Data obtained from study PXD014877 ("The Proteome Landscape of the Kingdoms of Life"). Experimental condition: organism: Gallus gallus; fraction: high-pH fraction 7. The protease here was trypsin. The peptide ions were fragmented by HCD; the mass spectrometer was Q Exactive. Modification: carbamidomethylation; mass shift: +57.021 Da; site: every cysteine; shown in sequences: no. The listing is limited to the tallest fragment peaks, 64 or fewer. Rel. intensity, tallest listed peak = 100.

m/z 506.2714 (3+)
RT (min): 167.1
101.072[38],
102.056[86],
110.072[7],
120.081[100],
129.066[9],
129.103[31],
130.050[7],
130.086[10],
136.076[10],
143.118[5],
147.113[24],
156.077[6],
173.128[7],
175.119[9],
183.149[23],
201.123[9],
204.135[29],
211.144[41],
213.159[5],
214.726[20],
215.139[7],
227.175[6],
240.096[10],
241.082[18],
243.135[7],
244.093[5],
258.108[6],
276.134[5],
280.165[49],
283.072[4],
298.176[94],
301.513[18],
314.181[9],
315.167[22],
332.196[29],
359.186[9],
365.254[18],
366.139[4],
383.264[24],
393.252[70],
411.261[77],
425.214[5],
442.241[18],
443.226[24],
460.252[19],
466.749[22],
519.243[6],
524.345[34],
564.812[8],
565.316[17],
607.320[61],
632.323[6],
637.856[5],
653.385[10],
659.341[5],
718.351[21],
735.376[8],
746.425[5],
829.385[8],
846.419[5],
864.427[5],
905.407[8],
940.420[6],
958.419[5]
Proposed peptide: (+26)-IASILEEQFQQGK 0.90
Modified residues: an acetaldehyde adduct on the N-terminus
Theoretical neutral mass: 1515.7933 Da
Mass error: -0.6 ppm
Explained intensity: 80%
Bonds covered: 11 of 12
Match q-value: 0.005
Stretches of unproven order: I1-A2
Annotated peaks: 101.072: Imm-Q, 102.056: Imm-E, 120.081: Imm-F, 129.103: y1-18, 130.086: y1-17, 147.113: y1, 173.128: int(SI-28), 183.149: a2, 201.123: int(SI), 204.135: y2, 211.144: b2, 215.139: int(LE-28), 227.175: int(IL), 240.096: int(EQ-18), 243.135: int(LE), 258.108: int(EQ), 276.134: int(QF), 280.165: b3-18, 298.176: b3, 314.181: y3-18, 315.167: y3-17, 332.196: y3, 383.264: a4, 393.252: b4-18, 411.261: b4, 442.241: y4-18, 443.226: y4-17, 460.252: y4, 524.345: b5, 607.320: y5, 653.385: b6, 718.351: y6-17, 735.376: y6, 846.419: y7-18, 864.427: y7